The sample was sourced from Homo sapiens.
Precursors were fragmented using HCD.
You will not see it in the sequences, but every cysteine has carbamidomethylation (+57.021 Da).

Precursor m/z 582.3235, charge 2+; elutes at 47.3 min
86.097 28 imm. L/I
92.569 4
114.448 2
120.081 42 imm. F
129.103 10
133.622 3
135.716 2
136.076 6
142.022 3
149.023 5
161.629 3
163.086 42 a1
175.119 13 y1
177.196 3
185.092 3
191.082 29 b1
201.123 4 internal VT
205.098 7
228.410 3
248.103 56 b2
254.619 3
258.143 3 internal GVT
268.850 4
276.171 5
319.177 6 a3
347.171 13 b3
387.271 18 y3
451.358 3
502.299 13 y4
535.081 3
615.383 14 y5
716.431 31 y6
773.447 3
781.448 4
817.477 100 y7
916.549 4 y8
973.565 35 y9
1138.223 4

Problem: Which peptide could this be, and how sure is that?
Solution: [Carbamyl]-FGVTTLDIVR (prob. 99%)